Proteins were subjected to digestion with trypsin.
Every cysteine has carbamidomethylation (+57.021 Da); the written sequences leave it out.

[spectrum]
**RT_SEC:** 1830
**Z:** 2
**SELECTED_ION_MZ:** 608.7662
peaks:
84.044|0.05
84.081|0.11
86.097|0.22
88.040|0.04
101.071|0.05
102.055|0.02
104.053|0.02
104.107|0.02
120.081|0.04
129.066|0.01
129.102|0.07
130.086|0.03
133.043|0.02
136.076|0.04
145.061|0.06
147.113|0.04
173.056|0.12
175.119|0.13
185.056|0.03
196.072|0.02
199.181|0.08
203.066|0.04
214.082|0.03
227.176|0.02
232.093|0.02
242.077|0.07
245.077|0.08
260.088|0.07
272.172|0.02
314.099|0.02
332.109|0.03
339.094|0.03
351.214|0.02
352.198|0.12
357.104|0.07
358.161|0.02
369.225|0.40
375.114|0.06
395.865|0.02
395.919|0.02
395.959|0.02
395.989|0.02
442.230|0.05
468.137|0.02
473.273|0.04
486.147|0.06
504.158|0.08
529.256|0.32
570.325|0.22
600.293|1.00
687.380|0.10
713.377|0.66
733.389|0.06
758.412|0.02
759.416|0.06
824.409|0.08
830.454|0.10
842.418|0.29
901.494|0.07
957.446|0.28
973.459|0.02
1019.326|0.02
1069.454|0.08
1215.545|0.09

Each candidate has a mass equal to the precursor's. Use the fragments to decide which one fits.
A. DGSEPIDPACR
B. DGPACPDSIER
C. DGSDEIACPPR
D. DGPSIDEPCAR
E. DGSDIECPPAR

DGSDEIACPPR, candidate C.

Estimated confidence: 0.99
Marked peaks:
y5+	600.293
y6+	713.377
y3+	369.225
y4+	529.256
y7+	842.418
y8+	957.446
Imm-L/I	86.097
y1+	175.119
y3-NH3+	352.198
b2+	173.056
y7-H2O+	824.409
DE internal	245.077
b5+	504.158
b3-H2O+	242.077
b4-H2O+	357.104
b3+	260.088
b4+	375.114
b5-H2O+	486.147
a2+	145.061
Imm-E-H2O	84.044
SD internal	203.066
a1+	88.040
SDE internal	332.109
SD-H2O internal	185.056
Imm-E	102.055
y2+	272.172
a3+	232.093
DEI internal	358.161
y3-H2O+	351.214
SDE-H2O internal	314.099
Imm-C(cam)	133.043